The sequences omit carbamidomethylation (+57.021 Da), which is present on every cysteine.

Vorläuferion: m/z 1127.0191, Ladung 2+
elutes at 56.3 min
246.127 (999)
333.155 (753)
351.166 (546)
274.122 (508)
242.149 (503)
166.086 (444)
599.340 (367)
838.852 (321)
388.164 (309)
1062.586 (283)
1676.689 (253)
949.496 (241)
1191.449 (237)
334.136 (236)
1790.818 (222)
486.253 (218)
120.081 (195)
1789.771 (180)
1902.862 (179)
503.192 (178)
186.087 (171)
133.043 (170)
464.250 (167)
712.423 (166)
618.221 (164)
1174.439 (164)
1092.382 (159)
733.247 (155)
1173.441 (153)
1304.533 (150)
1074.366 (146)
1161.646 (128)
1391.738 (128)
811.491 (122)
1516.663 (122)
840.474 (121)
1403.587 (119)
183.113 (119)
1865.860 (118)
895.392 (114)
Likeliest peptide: CLNDDDETEVLKEDIIQGF (high)
Molecular formula: C95H149N23O38S
Calculated mass: 2252.0155 Da
Mass error: +3.6 ppm
Backbone bonds with an ion: 13 of 18
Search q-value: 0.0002
Source protein: X-ray repair cross-complementing protein 5 (XRCC5, P13010)
Protein positions: 296-314
Species: Homo sapiens
Stretches of unproven order: C1-L2, T8-E9, K12-D14, Q17-G18
What each peak is: 120.081 -> immonium F | 133.043 -> a1 | 166.086 -> y1 | 186.087 -> QG internal | 242.149 -> IQ internal | 246.127 -> a2 | 274.122 -> b2 | 333.155 -> y3-H2O | 334.136 -> y3-NH3 | 351.166 -> y3 | 388.164 -> b3 | 464.250 -> y4 | 486.253 -> LKED internal | 503.192 -> b4 | 618.221 -> b5 | 733.247 -> b6 | 838.852 -> b14²⁺ | 895.392 -> b15²⁺ | 949.496 -> y8 | 1062.586 -> y9 | 1074.366 -> b9-H2O | 1092.382 -> b9 | 1161.646 -> y10 | 1173.441 -> b10-H2O | 1174.439 -> b10-H2O isotope | 1191.449 -> b10 | 1304.533 -> b11 | 1391.738 -> y12 | 1676.689 -> b14 | 1789.771 -> b15 | 1865.860 -> y16 | 1902.862 -> b16

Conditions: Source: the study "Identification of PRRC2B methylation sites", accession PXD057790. This one is from Homo sapiens. Sample details: strain: HEK 293T; extract: chymotrypsin digest. Enzymatic digestion was performed using chymotrypsin. For these measurements the instrument was Q Exactive and fragmentation was done by HCD.